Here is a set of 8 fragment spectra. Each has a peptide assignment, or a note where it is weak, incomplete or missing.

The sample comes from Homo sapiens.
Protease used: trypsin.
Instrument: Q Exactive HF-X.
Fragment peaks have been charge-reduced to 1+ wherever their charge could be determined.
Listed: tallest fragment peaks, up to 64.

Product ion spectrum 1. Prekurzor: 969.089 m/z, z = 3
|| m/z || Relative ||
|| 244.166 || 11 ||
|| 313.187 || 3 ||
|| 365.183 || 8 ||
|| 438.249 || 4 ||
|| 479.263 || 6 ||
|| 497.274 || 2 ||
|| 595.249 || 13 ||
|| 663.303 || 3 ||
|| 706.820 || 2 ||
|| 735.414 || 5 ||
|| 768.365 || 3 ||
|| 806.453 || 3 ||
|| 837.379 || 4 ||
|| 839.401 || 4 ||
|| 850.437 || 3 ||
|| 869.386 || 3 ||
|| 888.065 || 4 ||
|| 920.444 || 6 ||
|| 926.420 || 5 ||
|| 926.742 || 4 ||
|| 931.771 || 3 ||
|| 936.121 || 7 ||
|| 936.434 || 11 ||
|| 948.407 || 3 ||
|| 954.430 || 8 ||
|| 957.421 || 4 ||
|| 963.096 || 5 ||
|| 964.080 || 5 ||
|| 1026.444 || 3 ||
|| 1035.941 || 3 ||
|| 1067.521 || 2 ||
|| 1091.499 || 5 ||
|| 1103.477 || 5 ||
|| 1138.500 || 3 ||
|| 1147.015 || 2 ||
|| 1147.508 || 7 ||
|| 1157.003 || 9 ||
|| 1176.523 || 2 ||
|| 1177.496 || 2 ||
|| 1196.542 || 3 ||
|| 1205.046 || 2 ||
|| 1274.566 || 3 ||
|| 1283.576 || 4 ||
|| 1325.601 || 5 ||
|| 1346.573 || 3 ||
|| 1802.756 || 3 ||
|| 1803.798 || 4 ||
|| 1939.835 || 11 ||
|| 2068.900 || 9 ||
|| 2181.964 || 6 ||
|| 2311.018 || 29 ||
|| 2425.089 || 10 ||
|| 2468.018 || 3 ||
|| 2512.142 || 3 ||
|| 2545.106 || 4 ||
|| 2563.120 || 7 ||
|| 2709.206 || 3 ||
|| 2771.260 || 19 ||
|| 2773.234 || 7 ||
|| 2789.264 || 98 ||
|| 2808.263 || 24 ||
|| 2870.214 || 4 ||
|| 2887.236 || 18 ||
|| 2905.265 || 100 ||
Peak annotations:
y2 +PK	244.17
y5 +PSS(ph)	595.25
y7 +LE	837.38
y9 +HE	1103.48
y11 +NE	1346.57
y20^2+	1177.50
y21 +N	2468.02
b4	438.25
b7 +NSE	768.37
b8 +A	839.40
b9 +D	954.43
b10 +L	1067.52
b11 +E	1196.54
b12 +E	1325.60
b12^2+	663.30
b13^2+ +S	706.82
b17	1939.84
b18 +E	2068.90
b19 +L	2181.96
b19^2+	1091.50
b20 +E	2311.02
y3-H3PO4	313.19
y5-H3PO4	497.27
y8-H2O	948.41
b18-NH3^2+	1026.44
b20-H2O^2+	1147.02
b20-NH3^2+	1147.51
precursor-H3PO4^3+	936.43
precursor-H2O^3+	963.10
precursor	2905.27
Top candidate: KTAHNSEADLEESFNEHELEPSS(ph)PK
Match confidence: 0.85
Competing matches: KTAHNSEADLEESFNEHELEPS(ph)SPK 0.10
Too few site-determining ions to place the modification firmly.

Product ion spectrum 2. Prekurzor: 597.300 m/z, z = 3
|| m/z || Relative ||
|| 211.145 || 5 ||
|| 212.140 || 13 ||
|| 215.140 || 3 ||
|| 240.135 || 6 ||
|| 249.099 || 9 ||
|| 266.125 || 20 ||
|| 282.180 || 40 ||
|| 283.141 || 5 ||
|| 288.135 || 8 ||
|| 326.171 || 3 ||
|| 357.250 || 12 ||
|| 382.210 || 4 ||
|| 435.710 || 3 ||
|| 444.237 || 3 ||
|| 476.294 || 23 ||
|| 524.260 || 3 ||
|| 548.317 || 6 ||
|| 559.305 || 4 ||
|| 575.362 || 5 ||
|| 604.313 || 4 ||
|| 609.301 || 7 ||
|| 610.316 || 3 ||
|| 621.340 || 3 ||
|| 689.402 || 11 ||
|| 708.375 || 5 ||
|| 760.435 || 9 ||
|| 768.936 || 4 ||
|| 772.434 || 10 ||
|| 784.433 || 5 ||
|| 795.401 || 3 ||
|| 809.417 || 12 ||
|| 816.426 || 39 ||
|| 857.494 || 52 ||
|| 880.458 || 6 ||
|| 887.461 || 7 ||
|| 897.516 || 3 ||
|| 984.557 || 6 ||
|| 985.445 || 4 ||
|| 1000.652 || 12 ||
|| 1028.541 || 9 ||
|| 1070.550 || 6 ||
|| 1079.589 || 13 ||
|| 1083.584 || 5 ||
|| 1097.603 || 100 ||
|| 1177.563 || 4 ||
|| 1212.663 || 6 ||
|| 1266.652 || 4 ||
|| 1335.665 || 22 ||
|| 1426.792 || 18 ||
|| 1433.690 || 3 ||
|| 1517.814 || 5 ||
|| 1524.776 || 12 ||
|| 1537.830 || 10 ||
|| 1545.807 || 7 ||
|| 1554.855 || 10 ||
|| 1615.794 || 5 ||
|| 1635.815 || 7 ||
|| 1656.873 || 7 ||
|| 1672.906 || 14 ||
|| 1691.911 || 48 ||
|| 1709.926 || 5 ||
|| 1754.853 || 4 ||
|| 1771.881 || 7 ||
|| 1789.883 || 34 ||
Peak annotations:
y3 +PLK	357.25
y13	1524.78
b2 +HQ	266.13
b5 +TLE	609.30
b6 +V	708.38
b7 +S	795.40
b11	1266.65
y7-H3PO4	784.43
y8-H3PO4	897.52
y9-H3PO4	984.56
y11-H3PO4	1212.66
y13-H3PO4	1426.79
y14-H3PO4	1554.86
y14-NH3	1635.82
b2-NH3	249.10
b12-H3PO4	1335.67
b14-H3PO4	1545.81
precursor	1789.88
Top candidate: HQTLEVSLSRDS(ph)PLK
Match confidence: 0.80
Competing matches: HQTLEVSLS(ph)RDSPLK 0.15
Too few site-determining ions to place the modification firmly.

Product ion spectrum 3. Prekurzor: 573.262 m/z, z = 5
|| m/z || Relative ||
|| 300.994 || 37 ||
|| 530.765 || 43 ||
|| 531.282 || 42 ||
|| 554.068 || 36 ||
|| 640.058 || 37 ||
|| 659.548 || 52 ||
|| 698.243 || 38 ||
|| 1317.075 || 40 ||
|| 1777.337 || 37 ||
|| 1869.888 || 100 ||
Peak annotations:
y4	531.28
y9^2+	530.77
y16	1869.89
Top candidate: LNEC(cam)IS(ph)PVANEMNHLPAHSHDLQR
Match confidence: 0.60

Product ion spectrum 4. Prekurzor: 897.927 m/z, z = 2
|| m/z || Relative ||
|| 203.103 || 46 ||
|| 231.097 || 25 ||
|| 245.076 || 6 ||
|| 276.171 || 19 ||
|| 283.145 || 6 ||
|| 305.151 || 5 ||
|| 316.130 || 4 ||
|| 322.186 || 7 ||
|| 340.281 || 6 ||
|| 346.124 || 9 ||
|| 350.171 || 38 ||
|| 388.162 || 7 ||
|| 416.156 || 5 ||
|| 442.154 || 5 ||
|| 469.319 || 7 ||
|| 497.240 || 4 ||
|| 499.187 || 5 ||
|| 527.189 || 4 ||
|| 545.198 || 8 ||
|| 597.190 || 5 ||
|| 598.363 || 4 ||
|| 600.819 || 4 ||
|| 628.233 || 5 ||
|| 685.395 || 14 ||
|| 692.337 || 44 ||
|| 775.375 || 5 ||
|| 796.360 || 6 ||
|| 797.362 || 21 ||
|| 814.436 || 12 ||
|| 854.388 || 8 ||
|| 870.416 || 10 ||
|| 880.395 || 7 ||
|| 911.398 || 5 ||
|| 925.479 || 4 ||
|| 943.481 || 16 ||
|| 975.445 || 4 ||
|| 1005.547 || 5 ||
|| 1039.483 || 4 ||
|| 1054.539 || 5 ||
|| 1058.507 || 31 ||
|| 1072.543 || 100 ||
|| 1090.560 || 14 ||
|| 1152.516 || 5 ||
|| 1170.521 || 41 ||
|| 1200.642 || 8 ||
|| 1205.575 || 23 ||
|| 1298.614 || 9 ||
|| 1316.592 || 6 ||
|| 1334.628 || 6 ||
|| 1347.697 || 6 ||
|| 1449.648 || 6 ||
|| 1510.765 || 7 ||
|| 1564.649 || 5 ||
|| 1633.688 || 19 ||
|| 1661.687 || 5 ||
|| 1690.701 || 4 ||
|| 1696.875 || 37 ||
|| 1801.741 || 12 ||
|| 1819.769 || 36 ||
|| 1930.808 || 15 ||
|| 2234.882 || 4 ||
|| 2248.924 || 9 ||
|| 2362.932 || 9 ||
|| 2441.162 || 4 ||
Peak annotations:
y2 +FR	322.19
y6	692.34
y10	1170.52
y11 +K	1298.61
b3 +SVY	350.17
b4 +F	497.24
y7-H3PO4	775.38
y10-H3PO4	1072.54
y10-H2O	1152.52
y11-H3PO4	1200.64
y11-H3PO4^2+	600.82
y12-H3PO4	1347.70
y13-H3PO4	1510.77
y13-NH3^2+	796.36
b9-H3PO4	1005.55
Top candidate: SVYFKPSLT(ph)PSGEFR
Match confidence: 0.95

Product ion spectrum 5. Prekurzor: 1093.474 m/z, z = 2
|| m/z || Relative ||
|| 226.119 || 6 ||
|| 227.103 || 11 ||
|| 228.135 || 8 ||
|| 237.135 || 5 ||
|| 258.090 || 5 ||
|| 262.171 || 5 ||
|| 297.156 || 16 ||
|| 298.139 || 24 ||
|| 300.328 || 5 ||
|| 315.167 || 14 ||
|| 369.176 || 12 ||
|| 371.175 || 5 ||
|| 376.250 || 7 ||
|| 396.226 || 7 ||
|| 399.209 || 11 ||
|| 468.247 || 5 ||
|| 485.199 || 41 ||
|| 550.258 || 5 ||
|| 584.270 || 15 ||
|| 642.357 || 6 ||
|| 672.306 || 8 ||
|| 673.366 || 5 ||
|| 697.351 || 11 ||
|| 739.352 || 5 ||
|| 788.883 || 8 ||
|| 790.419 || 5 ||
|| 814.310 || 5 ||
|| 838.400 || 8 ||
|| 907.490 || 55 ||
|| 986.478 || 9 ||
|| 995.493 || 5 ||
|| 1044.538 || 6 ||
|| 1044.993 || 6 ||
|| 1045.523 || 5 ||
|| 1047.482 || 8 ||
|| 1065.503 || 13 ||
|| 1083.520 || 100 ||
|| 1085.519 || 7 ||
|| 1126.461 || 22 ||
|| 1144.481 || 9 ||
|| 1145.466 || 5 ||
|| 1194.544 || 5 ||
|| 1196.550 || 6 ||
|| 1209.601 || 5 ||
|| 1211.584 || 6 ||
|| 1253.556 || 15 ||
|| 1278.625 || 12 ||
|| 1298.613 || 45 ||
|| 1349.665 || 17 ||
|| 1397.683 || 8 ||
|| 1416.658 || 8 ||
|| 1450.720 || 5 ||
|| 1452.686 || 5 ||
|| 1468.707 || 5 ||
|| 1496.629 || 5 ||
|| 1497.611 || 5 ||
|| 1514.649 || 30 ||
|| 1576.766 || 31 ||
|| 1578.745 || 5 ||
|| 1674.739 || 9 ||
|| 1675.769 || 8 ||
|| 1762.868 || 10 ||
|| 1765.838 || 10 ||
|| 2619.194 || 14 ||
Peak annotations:
y4	485.20
y5 +V	584.27
y6 +L	697.35
y8 +PL	907.49
y11 +SSQ	1209.60
b2 +IN	228.14
b3 +S	315.17
y12-H3PO4	1278.63
y13-H3PO4	1349.67
y14-H3PO4	1450.72
y16-H3PO4	1674.74
b3-H2O	297.16
b3-NH3	298.14
b4-H2O	396.23
Top candidate: INSVGS(ph)TAS(ph)SSQPLLVHDDV
Match confidence: 0.70
Competing matches: INSVGS(ph)TASS(ph)SQPLLVHDDV 0.10; INSVGS(ph)TASSS(ph)QPLLVHDDV 0.10
Too few site-determining ions to place the modification firmly.

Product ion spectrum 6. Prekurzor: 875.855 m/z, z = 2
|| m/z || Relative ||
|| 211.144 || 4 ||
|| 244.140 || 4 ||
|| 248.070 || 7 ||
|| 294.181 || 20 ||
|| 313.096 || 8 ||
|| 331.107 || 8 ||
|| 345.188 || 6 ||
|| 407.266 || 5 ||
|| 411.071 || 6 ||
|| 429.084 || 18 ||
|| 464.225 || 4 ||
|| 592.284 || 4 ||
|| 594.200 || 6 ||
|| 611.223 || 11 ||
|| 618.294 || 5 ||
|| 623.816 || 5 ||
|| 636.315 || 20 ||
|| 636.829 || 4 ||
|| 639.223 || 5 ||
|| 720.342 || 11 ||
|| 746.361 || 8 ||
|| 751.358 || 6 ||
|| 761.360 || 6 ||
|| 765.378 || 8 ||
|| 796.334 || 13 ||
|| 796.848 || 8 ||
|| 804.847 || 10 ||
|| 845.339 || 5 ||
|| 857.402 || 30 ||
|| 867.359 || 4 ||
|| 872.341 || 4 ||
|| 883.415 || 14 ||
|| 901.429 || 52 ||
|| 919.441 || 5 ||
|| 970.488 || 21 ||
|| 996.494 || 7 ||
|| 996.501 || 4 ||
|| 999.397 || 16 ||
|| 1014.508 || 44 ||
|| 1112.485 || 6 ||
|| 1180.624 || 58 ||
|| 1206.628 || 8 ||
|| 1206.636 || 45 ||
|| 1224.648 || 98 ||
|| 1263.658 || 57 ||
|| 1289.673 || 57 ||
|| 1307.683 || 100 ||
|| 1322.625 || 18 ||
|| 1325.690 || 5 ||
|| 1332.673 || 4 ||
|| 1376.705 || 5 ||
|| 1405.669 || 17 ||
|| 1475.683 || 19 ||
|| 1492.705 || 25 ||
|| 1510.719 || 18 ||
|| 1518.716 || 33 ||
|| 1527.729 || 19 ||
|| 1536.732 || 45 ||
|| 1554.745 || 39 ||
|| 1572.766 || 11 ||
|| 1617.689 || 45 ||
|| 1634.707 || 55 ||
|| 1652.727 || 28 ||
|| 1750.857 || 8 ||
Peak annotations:
y7	999.40
y8 +L	1112.49
y10 +PL	1322.63
b2 +C(cam)S	248.07
b3 +T(ph)	429.08
b5 +PL	639.22
y2-H3PO4	244.14
y3-H3PO4	345.19
y5-H3PO4	636.32
y7-H3PO4	901.43
y8-H3PO4	1014.51
y10-H3PO4	1224.65
y11-H3PO4	1405.67
y12-H3PO4	1492.71
b3-H3PO4	331.11
b3-H2O	411.07
b8-H3PO4	919.44
a5	611.22
Top candidate: C(cam)ST(ph)PLLHQQYTS(ph)R
Match confidence: 0.80
Competing matches: C(cam)ST(ph)PLLHQQYT(ph)SR 0.15
Too few site-determining ions to place the modification firmly.

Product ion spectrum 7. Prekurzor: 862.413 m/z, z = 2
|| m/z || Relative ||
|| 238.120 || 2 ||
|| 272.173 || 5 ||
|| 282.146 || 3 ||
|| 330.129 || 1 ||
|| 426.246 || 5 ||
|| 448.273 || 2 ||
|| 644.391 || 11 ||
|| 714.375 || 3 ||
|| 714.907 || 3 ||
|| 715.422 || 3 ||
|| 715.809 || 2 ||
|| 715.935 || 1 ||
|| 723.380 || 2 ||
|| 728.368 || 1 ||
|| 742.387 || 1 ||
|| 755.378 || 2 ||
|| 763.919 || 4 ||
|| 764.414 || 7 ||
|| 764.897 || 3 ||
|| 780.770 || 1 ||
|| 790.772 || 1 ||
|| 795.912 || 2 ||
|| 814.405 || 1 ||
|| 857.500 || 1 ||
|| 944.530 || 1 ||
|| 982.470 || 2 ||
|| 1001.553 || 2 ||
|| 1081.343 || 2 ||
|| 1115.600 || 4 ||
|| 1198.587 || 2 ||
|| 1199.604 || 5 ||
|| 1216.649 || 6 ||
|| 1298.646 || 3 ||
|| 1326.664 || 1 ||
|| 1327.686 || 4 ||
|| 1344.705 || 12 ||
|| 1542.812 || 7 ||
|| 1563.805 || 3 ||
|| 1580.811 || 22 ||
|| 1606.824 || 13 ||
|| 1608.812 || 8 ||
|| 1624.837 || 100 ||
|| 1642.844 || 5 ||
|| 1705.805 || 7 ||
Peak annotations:
y2 +PR	272.17
y5 +PFK	644.39
y7 +NV	857.50
y8 +S	944.53
y9 +G	1001.55
y10 +N	1115.60
y11 +T	1216.65
y12 +Q	1344.71
y13^2+ +T	723.38
y14 +P	1542.81
y12-NH3	1327.69
y13-H2O^2+	714.38
b3-H3PO4	282.15
b10-H3PO4	982.47
Top candidate: T(ph)PTQTNGSNVPFKPR
Match confidence: 0.99

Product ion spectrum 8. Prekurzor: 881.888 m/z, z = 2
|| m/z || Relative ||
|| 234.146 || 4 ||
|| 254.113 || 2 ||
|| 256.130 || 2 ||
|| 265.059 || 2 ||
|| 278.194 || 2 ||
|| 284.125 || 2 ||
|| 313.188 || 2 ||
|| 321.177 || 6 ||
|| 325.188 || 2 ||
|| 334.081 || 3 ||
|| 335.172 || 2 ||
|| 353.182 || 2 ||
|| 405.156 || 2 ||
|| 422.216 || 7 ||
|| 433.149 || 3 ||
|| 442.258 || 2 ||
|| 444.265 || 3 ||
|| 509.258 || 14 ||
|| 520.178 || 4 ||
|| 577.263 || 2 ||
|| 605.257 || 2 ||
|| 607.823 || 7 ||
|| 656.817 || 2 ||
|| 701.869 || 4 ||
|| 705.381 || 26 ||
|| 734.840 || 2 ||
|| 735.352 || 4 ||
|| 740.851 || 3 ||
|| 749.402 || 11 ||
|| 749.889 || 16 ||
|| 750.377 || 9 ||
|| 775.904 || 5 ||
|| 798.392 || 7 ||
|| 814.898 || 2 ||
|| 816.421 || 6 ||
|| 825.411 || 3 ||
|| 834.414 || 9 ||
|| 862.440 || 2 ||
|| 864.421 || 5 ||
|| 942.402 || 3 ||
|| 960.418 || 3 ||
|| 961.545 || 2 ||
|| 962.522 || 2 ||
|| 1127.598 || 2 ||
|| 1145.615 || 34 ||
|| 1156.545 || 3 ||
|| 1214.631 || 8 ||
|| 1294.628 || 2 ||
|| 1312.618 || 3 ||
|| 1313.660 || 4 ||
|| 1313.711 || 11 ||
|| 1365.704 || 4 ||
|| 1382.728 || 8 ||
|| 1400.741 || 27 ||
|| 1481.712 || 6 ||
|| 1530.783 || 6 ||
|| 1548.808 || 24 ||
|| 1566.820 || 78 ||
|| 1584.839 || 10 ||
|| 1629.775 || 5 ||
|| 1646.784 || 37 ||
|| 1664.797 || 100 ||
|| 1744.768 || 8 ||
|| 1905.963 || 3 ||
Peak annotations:
y2 +SK	234.15
y3 +S	321.18
y5 +ST	509.26
y7 +PV	705.38
y11	1145.62
y12 +S(ph)	1312.62
y12^2+	656.82
y15^2+ +PSV	798.39
b2 +S(ph)P	265.06
y12-H3PO4	1214.63
y12-H3PO4^2+	607.82
y13-H3PO4	1313.71
y14-H3PO4	1400.74
y15-H3PO4^2+	749.40
b3-H3PO4	254.11
b3-H2O	334.08
b4-H3PO4	353.18
b4-H2O	433.15
b5-H3PO4	520.18
b9-H3PO4	960.42
b11-H3PO4	1156.55
int PSK	313.19
int QPV	325.19
Top candidate: S(ph)PSVS(ph)PSKQPVSTSSK
Match confidence: 0.99